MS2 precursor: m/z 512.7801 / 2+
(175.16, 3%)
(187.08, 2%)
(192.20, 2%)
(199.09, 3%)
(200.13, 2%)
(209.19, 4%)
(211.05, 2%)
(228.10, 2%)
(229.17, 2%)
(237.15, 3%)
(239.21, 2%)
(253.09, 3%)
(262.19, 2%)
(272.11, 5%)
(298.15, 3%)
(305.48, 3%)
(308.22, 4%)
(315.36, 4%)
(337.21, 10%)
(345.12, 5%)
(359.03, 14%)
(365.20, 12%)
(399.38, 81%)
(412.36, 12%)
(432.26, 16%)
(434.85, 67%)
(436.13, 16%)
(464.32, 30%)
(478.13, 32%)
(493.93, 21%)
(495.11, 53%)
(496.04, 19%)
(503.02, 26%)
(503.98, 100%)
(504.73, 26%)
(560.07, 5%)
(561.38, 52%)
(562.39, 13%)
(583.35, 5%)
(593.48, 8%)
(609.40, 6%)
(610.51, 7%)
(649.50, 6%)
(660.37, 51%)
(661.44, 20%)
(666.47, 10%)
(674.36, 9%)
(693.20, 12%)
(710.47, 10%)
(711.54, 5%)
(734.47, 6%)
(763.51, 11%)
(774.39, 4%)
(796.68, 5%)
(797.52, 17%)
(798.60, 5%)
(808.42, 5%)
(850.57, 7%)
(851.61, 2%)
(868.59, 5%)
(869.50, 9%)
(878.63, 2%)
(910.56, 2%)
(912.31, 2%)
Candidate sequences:
1. GVAHVEGISR | high, 99%
Modified residues: none
Calculated monoisotopic mass: 1023.5461 Da
Explained intensity: 56%
Bonds covered: 7 of 9
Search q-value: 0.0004
Order not fixed by the main ion series: G1-V2, G7-I8
Fragment assignments:
ion	m/z
y1	175.16
b3	228.10
y2	262.19
a4	337.21
b4	365.20
y7(2+)	399.38
y4	432.26
y8(2+)	434.85
b5	464.32
p-H2O(2+)	503.98
y5	561.38
y5 isotope	562.39
b6	593.48
y6	660.37
y6 isotope	661.44
b8	763.51
y7	797.52
y7 isotope	798.60
y8	868.59

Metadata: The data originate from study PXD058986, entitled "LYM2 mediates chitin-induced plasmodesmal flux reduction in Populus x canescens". The sample originates from Populus tremula x Populus alba. The digestion used trypsin. Data were collected on LTQ Orbitrap Velos. The fragment scans are low resolution (about ±0.5 m/z).